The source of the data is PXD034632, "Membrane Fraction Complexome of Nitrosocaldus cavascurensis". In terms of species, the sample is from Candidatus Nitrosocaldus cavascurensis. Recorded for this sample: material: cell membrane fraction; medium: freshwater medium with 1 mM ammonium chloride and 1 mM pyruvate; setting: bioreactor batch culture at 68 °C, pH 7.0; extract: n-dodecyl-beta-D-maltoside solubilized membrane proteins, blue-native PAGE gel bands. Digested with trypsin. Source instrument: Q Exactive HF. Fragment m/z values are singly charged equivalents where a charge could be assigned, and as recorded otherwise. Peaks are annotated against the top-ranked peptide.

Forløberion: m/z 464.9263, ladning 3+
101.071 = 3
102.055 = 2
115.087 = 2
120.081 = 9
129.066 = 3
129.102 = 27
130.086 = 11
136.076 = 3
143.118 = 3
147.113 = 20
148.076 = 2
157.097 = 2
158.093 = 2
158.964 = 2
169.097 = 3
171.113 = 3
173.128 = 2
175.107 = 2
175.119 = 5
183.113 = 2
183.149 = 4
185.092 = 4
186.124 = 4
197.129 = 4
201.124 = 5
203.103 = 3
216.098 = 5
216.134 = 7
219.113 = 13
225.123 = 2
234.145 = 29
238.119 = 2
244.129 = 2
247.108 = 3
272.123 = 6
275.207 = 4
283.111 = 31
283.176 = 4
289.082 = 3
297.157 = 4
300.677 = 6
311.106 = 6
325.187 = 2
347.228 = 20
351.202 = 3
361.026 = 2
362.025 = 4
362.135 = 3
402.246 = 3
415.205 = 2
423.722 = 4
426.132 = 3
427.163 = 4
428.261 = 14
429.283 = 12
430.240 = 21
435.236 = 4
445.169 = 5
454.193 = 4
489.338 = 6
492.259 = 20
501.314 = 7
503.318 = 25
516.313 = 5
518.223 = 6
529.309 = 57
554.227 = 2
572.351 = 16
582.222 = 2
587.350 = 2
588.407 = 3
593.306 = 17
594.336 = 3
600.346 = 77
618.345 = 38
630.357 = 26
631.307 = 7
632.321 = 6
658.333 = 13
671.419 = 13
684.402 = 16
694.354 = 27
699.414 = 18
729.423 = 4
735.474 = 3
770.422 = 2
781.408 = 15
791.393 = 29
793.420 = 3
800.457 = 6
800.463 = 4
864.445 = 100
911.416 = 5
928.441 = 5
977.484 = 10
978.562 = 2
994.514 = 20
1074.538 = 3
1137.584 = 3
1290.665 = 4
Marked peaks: y1-NH3 (158.093); y1 (175.119); y4-NH3^2 (238.119); y5^2 (297.157); b6^2 (300.677); a4 (402.246); y4-CH4SO (428.261); b4 (430.240); y3 (435.236); y4 (492.259); a5 (501.314); b5 (529.309); a6 (572.351); y5 (593.306); b6 (600.346); y6-CH4SO (630.357); a7 (671.419); y6 (694.354); b7 (699.414); y7-CH4SO (729.423); y7 (793.420); b8 (800.463)
Best candidate: RSSVVAVTTGLM(+15.99)R
Assignment confidence: 0.99
Share of listed intensity explained: 35%
Bonds covered: 8 of 12
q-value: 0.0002
Protein: Protease HtpX homolog (htpX, A0A2K5AS29)
Organism: Candidatus Nitrosocaldus
Order taken from the database: R1-V4, L11-M12